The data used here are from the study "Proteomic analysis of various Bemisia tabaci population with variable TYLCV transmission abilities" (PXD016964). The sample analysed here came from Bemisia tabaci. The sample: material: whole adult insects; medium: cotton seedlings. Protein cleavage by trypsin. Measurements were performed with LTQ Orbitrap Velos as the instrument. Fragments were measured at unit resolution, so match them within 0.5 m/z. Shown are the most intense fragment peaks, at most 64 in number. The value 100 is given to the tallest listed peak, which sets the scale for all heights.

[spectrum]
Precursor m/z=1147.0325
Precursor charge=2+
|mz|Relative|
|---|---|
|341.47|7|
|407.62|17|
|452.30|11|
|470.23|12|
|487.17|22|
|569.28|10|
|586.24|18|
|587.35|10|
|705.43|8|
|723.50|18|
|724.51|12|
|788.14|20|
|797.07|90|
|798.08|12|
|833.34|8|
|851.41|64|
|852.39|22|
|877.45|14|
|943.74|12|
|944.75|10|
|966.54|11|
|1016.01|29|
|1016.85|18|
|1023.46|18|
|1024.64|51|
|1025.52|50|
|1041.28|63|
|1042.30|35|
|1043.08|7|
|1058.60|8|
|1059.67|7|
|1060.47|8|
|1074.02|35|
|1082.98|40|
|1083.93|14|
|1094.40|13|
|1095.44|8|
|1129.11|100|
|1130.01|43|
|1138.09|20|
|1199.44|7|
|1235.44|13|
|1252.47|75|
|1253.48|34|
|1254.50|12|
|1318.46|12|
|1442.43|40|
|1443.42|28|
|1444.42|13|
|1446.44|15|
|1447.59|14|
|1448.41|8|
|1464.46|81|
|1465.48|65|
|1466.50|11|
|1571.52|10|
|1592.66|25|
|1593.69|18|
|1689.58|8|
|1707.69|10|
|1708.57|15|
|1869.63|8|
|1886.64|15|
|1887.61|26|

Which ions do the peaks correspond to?
b4-NH3 470.23; b4 487.17; b5-NH3 569.28; b5 586.24; y6-H2O 705.43; y15²⁺ 797.07; y7-H2O 833.34; y7 851.41; y7+i 852.39; b18²⁺ 943.74; y8 966.54; y19-H2O²⁺ 1016.01; y9 1023.46; b9 1041.28; b9+i 1042.30; b20²⁺ 1074.02; y20²⁺ 1082.98; y10 1094.40; y10+i 1095.44; prec-H2O²⁺ 1138.09; b11 1199.44; y12-NH3 1235.44; y12 1252.47; y12+i 1253.48; b14 1442.43; b14+i 1443.42; y14 1464.46; y14+i 1465.48; y15 1592.66; y15+i 1593.69; y16 1707.69; b18-NH3 1869.63; b18 1886.64

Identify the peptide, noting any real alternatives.
[Acetyl]-SDNQVDKPDSAAGDKNSDFIK
Confidence: very strong, 99%

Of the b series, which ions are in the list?
b4, b5, b9, b11, b14, b18 and b20.

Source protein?
Small ubiquitin-related modifier (BEMITA_LOCUS8636, A0A9P0AA10), residues 2 to 22.

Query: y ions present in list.
y7, y8, y9, y10, y12, y14, y15, y16 and y20.